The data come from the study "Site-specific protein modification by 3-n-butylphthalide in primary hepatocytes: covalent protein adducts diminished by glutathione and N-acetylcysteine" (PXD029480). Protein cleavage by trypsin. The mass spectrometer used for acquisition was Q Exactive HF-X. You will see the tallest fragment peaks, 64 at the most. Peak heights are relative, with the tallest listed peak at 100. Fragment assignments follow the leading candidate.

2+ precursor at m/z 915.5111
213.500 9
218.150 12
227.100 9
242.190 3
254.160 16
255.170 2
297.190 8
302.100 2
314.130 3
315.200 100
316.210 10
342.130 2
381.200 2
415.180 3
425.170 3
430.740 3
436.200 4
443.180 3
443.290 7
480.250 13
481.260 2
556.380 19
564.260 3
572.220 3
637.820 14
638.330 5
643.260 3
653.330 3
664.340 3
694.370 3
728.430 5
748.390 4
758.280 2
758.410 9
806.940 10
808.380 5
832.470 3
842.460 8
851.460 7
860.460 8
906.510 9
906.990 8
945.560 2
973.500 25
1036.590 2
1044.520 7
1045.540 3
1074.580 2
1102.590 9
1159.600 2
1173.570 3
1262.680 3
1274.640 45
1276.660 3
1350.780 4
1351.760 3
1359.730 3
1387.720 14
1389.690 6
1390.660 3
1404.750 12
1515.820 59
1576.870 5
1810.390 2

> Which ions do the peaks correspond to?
[(218.150, "y2+ +AK"), (315.200, "y3+ +P"), (443.290, "y4+ +K"), (556.380, "y5+ +L"), (728.430, "y7+ +GD"), (1350.780, "y13+"), (1576.870, "y15+ +PE"), (254.160, "b2+ +PR"), (480.250, "b4+ +PE"), (664.340, "b6+ +PS"), (860.460, "b8+ +PV"), (430.740, "b8++"), (1102.590, "b10+ +IE"), (1159.600, "b11+ +G"), (1274.640, "b12+ +D"), (637.820, "b12++"), (1387.720, "b13+ +L"), (694.370, "b13++"), (1515.820, "b14+ +K"), (758.410, "b14++"), (806.940, "b15++ +P"), (842.460, "b16++ +A"), (297.190, "y3-H2O+"), (832.470, "a8+"), (1359.730, "a13+"), (906.510, "precursor-H2O++"), (906.990, "precursor-NH3++"), (302.100, "internal EGD"), (415.180, "internal IEGD")]

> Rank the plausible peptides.
PRPEPSPVIEGDLKPAK (0.99)

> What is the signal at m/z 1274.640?
m/z 1274.640 is due to b12+, that is, the first 12 residues (PRPEPSPVIEGD), charge 1+.

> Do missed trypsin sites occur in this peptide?
None.

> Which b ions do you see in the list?
b2, b4, b6, b8, b10, b11, b12, b13, b14, b15 and b16.